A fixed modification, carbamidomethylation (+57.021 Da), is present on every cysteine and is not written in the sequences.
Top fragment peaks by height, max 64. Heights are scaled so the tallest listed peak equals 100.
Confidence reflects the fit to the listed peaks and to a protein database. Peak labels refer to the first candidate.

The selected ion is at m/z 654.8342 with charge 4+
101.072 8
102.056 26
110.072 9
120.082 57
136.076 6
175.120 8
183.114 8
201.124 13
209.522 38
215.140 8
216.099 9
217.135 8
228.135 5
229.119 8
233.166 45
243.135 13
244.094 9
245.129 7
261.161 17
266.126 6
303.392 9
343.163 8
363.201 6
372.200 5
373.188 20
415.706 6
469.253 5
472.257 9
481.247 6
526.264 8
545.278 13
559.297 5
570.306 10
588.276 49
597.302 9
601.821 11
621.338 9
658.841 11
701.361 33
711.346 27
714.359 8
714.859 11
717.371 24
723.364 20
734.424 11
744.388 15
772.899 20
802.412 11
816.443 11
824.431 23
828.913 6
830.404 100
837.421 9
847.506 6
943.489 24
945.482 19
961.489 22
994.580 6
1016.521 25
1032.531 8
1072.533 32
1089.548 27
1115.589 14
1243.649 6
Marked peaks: y_1 = 175.120; y_3 = 363.201; y_4 = 526.264; y_5 = 597.302; y_6 = 711.346; y_7 = 824.431; y_8 = 961.489; y_8++ = 481.247; y_9 = 1032.531; y_10 = 1089.548; y_10++ = 545.278; y_11++ = 601.821; y_12++ = 658.841; y_13++ = 723.364; y_14++ = 772.899; y_15++ = 837.421; b_3 = 372.200; b_5 = 588.276; b_6 = 701.361; b_7 = 830.404; b_7++ = 415.706; b_8 = 943.489; b_9 = 1072.533; y_13-H2O++ = 714.359; y_15-NH3++ = 828.913; a_7 = 802.412; int DL-CO = 201.124; int LE-CO = 215.140; int SQ = 216.099; int NL = 228.135; int DL = 229.119; int LE = 243.135; int EN = 244.094; int GAH = 266.126; int VEN = 343.163; immonium Q = 101.072; immonium E = 102.056; immonium H = 110.072; immonium Y = 136.076; y_13-H2O++ isotope = 714.859
Match: RSQTDLELEVENLGAHLNAYTSR
P(correct): 99%
Monoisotopic mass: 2615.2940 Da; Matched intensity: 62%; Bond coverage: 18 of 22; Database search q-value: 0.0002; Protein's organism: Drosophila melanogaster; Observed mass: 2615.308 Da; Order not shown by the fragments: R1-Q3, T4-D5, T21-S22

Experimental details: Species: Drosophila melanogaster. The peptides come from proteins digested with trypsin. The method of fragmentation was HCD.